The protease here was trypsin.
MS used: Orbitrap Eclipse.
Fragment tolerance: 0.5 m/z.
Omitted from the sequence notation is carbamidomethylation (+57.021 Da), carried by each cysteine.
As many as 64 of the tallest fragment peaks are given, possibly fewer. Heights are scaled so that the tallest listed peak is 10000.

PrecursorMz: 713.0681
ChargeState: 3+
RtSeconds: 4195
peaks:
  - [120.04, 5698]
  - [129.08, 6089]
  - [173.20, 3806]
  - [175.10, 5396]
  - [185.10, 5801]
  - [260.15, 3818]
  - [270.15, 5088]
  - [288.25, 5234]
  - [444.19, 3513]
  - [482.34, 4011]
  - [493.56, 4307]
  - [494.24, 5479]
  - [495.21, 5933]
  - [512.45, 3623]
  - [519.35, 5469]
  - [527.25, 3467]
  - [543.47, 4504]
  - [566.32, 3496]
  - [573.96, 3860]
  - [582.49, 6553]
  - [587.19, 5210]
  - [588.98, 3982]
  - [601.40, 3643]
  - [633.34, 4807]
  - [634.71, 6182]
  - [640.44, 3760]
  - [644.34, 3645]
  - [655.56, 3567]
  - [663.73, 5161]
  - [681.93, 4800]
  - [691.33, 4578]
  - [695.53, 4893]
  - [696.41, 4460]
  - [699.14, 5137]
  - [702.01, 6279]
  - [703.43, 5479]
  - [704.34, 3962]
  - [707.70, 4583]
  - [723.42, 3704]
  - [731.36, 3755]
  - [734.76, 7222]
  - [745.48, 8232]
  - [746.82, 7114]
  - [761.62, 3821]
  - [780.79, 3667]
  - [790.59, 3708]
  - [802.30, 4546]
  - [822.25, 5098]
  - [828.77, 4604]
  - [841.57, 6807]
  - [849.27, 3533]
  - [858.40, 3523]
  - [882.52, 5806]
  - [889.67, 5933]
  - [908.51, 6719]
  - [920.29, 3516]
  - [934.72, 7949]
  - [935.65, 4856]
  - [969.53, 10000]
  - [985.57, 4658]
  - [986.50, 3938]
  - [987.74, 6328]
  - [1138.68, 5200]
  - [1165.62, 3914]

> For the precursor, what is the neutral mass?
(m/z − 1.00728) × 3 = 2136.182 Da.

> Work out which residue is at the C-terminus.
The residue is arginine (R).

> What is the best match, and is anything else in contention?
IRPDSSRPELLQPLNFVR, 0.95

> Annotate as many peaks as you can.
y6 (745.48) | y16++ (934.72) | imm. F (120.04) | y1 (175.10) | y11++ (663.73) | b2 (270.15) | b11++ (633.34) | y14++ (828.77) | b14++ (802.30) | b4 (482.34)